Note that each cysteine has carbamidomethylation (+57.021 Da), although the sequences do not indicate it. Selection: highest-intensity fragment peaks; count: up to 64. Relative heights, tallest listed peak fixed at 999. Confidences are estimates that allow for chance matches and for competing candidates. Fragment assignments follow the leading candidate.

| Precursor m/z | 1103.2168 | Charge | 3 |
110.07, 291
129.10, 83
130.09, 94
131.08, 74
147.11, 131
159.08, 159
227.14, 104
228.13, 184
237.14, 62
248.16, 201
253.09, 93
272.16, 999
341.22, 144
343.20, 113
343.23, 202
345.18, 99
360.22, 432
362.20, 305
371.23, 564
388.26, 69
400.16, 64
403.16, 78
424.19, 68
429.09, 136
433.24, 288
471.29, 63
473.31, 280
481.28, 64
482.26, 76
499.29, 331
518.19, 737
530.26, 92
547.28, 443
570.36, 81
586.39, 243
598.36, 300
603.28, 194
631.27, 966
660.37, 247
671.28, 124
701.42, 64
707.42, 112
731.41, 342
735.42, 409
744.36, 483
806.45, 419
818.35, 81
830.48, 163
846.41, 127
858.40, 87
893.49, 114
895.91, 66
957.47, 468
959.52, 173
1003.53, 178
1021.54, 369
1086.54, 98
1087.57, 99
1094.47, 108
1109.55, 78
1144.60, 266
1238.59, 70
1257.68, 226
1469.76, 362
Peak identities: H immonium (110.07), y1-H2O (129.10), y1-NH3 (130.09), a2 (131.08), y1 (147.11), b2 (159.08), int(VQ) (228.13), int(VH) (237.14), y2 (248.16), int(HD) (253.09), b3 (272.16), int(LVQ) (341.22), a4 (343.23), y3-NH3 (345.18), y3 (362.20), b4 (371.23), int(FHD) (400.16), int(HASQ) (424.19), y4 (433.24), a5 (471.29), b5-H2O (481.28), b5-NH3 (482.26), b5 (499.29), y5-NH3 (530.26), y5 (547.28), a6 (570.36), b6 (598.36), y6 (660.37), int(PSSFHD) (671.28), a7 (707.42), y7 (731.41), b7 (735.42), b8 (806.45), y8 (830.48), b16++ (846.41), b9 (893.49), y9 (959.52), b10-H2O (1003.53), b10 (1021.54), y10 (1087.57), y11 (1144.60), y12 (1257.68), y14 (1469.76)
Proposed sequence: SALVQVHASQPSSFHDFPDLGQEVALNANTK
Assignment confidence: very strong
Mods: none
Formula: C145H223N41O48
Mass error: +0.5 ppm
Backbone bonds with an ion: 23 of 30
From protein: Apolipoprotein B-100 (APOB, P04114)
Residues: 3597-3627
Organism: Homo sapiens
Precursor neutral mass: 3306.629 Da
Order not shown by the fragments: S1-A2, P11-D16, P18-D19

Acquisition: Source organism: Homo sapiens. Sample details: clinical group: histologically normal; time: adult; material: monocytes; extract: SDS-PAGE gel protein fractionation; method: gel fractionation, LTQ Orbitrap Velos; fraction: 19. Fragmentation = HCD.